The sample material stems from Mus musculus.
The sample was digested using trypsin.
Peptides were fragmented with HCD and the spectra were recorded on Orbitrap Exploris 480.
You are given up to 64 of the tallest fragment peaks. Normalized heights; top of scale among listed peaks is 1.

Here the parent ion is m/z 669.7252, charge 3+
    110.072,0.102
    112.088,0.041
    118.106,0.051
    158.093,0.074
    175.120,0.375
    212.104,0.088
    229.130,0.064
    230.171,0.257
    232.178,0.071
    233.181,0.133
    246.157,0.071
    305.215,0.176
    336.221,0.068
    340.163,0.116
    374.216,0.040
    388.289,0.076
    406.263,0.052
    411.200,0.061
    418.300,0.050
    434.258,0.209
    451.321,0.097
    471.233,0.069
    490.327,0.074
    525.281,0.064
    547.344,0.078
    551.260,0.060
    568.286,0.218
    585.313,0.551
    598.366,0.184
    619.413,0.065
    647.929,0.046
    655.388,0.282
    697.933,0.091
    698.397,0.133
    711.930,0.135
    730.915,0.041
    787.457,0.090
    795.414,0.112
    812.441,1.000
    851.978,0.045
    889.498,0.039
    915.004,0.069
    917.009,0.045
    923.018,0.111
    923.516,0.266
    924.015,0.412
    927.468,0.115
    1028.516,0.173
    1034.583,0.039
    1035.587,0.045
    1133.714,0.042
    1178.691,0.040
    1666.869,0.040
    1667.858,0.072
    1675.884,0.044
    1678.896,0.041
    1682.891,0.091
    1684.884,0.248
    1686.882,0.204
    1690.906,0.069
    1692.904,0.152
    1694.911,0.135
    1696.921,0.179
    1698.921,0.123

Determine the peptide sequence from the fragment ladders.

Charge 3+ and m/z 669.7252 put the neutral mass of the precursor at 2006.154 Da.

y ions in order from the C-terminus, measured from water plus a proton (19.018):
y1 175.120: +156.102 = R
y2 246.157: +71.037 = A
y3 374.216: +128.059 = Q
y5 585.313: +211.097 = a gap, perhaps N + P
y6 698.397: +113.084 = L/I
y7 812.441: +114.044 = N
y8 927.468: +115.027 = D
y9 1028.516: +101.048 = T
Mass difference, last y ion to MH+: 978.65 = a stretch that the mass alone does not identify

b series, N-terminal residue first, counted from a proton (1.007):
b1 434.258: +433.251 = E with the terminal +304.21
b2 547.344: +113.086 = L/I

Between the cleavages of b 547.344 and y 1028.516, by the precursor mass: 432.31 = K(+304.21)

What the steps support is (+304.21)-ELK(+304.21)TDNL[gap 211.097]QAR; they leave the rest open. Mass does not tell L from I, so L stands for either.

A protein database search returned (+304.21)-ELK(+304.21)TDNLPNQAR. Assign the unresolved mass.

211.097 Da is PN, whose residues add up to 211.096.
Whole peptide: calculated 2006.141 Da, measured 2006.154.

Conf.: very high
Peak identities: 175.120 is y1; 246.157 is y2; 374.216 is y3; 585.313 is y5; 698.397 is y6; 812.441 is y7; 927.468 is y8; 1028.516 is y9; 730.915 is y10++; 787.457 is y11++; 434.258 is b1; 547.344 is b2; 490.327 is b3++; 598.366 is b5++; 655.388 is b6++; 711.930 is b7++; 158.093 is y1-NH3; 229.130 is y2-NH3; 471.233 is y4-NH3; 568.286 is y5-NH3; 795.414 is y7-NH3; 1178.691 is b5-NH3; 406.263 is a1; 212.104 is internal-PN; 340.163 is internal-PNQ; 411.200 is internal-PNQA; 112.088 is imm. R-NH3; 305.215 is whole tag